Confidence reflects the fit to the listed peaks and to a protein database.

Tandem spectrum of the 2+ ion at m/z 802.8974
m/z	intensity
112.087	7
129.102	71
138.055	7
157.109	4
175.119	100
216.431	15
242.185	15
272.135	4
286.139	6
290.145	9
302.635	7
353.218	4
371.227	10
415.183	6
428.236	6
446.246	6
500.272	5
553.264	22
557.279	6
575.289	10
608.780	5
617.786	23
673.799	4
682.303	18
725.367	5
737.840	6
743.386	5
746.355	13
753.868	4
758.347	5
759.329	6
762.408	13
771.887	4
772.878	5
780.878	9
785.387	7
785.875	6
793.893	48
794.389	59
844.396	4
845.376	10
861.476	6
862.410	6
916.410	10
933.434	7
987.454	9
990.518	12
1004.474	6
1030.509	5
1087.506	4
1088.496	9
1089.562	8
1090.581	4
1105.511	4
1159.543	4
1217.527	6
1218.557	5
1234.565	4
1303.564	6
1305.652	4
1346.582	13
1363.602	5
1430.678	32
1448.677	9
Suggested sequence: LKEETAASAEERDR (prob. 99%)
Elemental formula: C64H109N21O27
Calculated mass: 1603.7802 Da
Mass error: +0.0 ppm
Matched intensity: 70%
Bond coverage: 11 of 13
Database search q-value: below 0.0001
Annotated peaks: 175.119 y1, 290.145 y2, 446.246 y3, 575.289 y4, 862.410 y7, 933.434 y8, 1004.474 y9, 1105.511 y10, 553.264 y10^2, 1234.565 y11, 617.786 y11^2, 1363.602 y12, 682.303 y12^2, 746.355 y13^2, 242.185 b2, 371.227 b3, 500.272 b4, 743.386 b7, 1030.509 b10, 1159.543 b11, 1430.678 b13, 157.109 y1-H2O, 272.135 y2-H2O, 428.236 y3-H2O, 557.279 y4-H2O, 758.347 y6-NH3, 844.396 y7-H2O, 845.376 y7-NH3, 916.410 y8-NH3, 987.454 y9-NH3, 1087.506 y10-H2O, 1088.496 y10-NH3, 1217.527 y11-NH3, 608.780 y11-H2O^2, 1346.582 y12-NH3, 673.799 y12-NH3^2, 737.840 y13-NH3^2, 353.218 b3-H2O, 793.893 prec-H2O^2, 794.389 prec-NH3^2, 112.087 immonium R-NH3

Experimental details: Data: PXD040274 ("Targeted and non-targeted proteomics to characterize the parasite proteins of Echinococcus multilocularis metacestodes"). Sample origin: Echinococcus multilocularis. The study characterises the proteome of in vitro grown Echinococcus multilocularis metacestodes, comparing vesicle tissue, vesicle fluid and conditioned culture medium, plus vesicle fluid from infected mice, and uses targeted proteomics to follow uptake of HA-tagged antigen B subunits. Experimental condition: material: metacestode vesicle tissue; method: nanoLC C18, Q Exactive, data-dependent label-free. Protease for the digest: trypsin. MS2 fragmentation method: HCD.